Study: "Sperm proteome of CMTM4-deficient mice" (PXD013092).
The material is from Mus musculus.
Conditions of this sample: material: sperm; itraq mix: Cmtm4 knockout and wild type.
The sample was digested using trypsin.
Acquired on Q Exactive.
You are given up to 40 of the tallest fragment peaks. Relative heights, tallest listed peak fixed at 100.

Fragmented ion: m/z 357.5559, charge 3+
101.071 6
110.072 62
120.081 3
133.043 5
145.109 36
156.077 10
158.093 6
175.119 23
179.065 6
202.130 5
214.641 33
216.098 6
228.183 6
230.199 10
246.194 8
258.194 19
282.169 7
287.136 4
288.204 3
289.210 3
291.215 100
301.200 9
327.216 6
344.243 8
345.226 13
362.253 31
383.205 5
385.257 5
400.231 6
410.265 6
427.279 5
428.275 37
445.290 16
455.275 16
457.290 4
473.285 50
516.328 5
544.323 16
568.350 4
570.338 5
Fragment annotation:
ion	m/z
y1	291.22
H immonium	110.07
b3	473.29
y2	428.28
whole tag	145.11
y2++	214.64
b1	258.19
a3	445.29
b4	544.32
b3-H2O	455.28
b2	345.23
a1	230.20
b2-H2O	327.22
y2-H2O	410.27
SQ internal	216.10
Q immonium	101.07
a4	516.33
SQA internal	287.14
Possible sequences:
  (+144.10)-LSQAVHK(+144.10), confident
Chemical formula: C42[13C]6H83N13[15N]2O12
Calculated monoisotopic mass: 1069.6488 Da
Intensity explained: 72%
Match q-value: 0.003
Precursor neutral mass: 1069.646 Da